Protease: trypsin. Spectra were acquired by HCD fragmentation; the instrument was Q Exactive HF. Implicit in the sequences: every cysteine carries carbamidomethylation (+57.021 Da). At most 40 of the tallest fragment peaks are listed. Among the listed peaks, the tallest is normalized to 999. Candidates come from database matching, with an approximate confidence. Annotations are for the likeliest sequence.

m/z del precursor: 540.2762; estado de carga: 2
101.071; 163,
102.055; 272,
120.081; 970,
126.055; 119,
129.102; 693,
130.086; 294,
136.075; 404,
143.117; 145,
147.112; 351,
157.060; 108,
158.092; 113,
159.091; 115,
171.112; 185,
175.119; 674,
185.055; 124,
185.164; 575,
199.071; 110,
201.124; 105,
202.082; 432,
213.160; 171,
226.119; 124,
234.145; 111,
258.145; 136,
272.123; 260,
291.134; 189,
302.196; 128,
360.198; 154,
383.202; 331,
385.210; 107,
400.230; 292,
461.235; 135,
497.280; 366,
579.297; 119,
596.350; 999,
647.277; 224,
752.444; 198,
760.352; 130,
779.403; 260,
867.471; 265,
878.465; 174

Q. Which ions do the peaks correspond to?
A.
- y(1) +R, 175.12
- y(6), 779.40
- y(7) +V, 878.47
- b(2) +SN, 202.08
- y(1)-NH3, 158.09
- b(2)-NH3, 185.06
- immonium Q, 101.07
- immonium E, 102.06
- immonium F, 120.08

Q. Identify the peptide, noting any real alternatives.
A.
* SNVSLQFER (98%)